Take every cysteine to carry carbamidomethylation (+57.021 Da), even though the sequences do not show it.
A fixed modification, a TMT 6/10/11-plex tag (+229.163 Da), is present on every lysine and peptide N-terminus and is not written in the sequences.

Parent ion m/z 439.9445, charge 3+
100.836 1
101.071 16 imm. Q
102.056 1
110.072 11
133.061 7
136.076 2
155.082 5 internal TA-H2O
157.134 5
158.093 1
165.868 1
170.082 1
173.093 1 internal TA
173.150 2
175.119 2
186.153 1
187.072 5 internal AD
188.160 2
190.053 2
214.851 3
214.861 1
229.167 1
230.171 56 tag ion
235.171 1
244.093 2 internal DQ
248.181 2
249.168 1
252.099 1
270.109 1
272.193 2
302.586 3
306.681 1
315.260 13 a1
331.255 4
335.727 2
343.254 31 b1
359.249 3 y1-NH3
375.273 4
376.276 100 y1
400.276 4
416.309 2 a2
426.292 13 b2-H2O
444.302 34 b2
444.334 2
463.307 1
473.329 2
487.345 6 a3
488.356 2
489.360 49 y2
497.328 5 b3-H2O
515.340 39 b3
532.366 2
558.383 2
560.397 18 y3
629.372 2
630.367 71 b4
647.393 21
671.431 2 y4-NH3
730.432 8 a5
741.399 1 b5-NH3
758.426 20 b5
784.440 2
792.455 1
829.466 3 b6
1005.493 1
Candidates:
#1 ITADQALK: 99%
Elemental formula: C53[13C]8H106N12[15N]2O17 | Theoretical neutral mass: 1316.8069 Da | Protein: Calcium/calmodulin-dependent protein kinase type II subunit gamma (Camk2g, Q923T9) | Protein's organism: Mus musculus | Observed mass: 1316.812 Da | Residues whose order the peaks leave open: none

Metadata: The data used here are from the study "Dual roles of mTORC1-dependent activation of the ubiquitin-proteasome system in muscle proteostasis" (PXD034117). Origin (species): Mus musculus. Sample details: material: skeletal muscle. Enzyme: trypsin. The instrument was Q Exactive HF.